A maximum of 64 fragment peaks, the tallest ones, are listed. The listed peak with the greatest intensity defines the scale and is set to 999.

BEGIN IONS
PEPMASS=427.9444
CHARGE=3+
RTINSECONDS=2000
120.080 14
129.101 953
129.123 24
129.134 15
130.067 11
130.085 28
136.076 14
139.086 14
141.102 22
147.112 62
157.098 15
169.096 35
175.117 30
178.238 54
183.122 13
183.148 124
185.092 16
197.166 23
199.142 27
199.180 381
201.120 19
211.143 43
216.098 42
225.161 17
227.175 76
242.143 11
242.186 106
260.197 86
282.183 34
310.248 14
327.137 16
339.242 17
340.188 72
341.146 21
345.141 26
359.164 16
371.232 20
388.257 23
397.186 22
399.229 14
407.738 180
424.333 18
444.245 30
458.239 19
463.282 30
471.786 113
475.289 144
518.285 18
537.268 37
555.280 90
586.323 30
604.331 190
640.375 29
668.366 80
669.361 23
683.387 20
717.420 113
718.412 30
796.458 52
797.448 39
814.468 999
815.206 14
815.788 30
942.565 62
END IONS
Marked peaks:
814.468,y7
129.101,y1-H2O
199.180,a2
604.331,y5
407.738,y7++
475.289,y4
183.148,int. PI-CO
471.786,y8++
717.420,y6
242.186,y2-H2O
555.280,int. PIESQ
260.197,y2
668.366,int. PIESQL
227.175,b2
340.188,int. PIE
942.565,y8
147.112,y1
796.458,y7-H2O
211.143,int. PI
216.098,int. SQ
797.448,y7-NH3
586.323,y5-H2O
130.085,y1-NH3
345.141,int. ESQ
388.257,y3
371.232,y3-NH3
339.242,int. LKP
399.229,y7-NH3++
Peptide call: LILKPIESQLK
Confidence: tentative
Close rivals: LLLKPIESQLK - tentative
I/L variants: identical fragment masses.
Measured neutral mass: 1280.811 Da

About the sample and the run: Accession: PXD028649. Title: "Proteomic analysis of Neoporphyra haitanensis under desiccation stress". The sample analysed here came from Pyropia haitanensis. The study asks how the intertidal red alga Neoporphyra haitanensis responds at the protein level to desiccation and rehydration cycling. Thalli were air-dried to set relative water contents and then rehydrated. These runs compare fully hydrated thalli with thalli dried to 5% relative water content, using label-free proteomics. The protease here was trypsin. Spectra were recorded on Orbitrap Fusion Lumos using HCD fragmentation.